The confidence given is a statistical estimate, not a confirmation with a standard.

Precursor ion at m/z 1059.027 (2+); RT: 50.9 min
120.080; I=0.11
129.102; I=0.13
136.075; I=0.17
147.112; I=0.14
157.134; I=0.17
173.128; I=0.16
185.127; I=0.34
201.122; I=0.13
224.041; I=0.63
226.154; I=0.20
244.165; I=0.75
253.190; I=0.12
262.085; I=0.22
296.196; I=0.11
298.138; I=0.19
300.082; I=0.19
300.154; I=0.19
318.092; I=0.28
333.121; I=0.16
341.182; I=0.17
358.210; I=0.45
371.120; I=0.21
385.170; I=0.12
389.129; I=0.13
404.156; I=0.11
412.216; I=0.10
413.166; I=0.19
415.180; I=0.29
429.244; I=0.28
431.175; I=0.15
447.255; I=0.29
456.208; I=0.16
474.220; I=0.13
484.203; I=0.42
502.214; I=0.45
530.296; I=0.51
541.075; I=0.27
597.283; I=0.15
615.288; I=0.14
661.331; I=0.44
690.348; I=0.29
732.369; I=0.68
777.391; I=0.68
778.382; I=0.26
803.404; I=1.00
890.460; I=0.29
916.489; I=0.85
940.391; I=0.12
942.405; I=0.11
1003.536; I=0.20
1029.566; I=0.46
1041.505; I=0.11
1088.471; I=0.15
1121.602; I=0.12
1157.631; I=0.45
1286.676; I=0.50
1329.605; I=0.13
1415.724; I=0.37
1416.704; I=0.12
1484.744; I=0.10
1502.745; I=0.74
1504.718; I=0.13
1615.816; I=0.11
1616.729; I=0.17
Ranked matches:
- LADDSLSEEQLLAAMTANPK: high
Modifications: none | Formula: C89H149N23O34S | Calculated mass: 2116.0358 Da | Intensity explained: 67% | Cleavages seen: 18 of 19 | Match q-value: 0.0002 | Measured neutral mass: 2116.039 Da | Stretches of unproven order: L1-A2
Peaks accounted for: 147.112 [y1] | 244.165 [y2] | 358.210 [y3] | 429.244 [y4] | 530.296 [y5] | 661.331 [y6] | 732.369 [y7] | 803.404 [y8] | 916.489 [y9] | 1029.566 [y10] | 1157.631 [y11] | 1286.676 [y12] | 1415.724 [y13] | 1502.745 [y14] | 1615.816 [y15] | 185.127 [b2] | 300.154 [b3] | 415.180 [b4] | 502.214 [b5] | 1088.471 [b10] | 129.102 [y1-18] | 226.154 [y2-18] | 341.182 [y3-17] | 412.216 [y4-17] | 1484.744 [y14-18] | 484.203 [b5-18] | 597.283 [b6-18] | 942.405 [b9-18] | 157.134 [a2] | 474.220 [a5] | 173.128 [internal SL-28] | 201.122 [internal SL] | 300.082 [internal DDS-18] | 318.092 [internal DDS] | 389.129 [internal ADDS] | 431.175 [internal DDSL]

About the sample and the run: Proteolytic enzyme: trypsin. Tandem mass spectra were obtained on Q Exactive HF.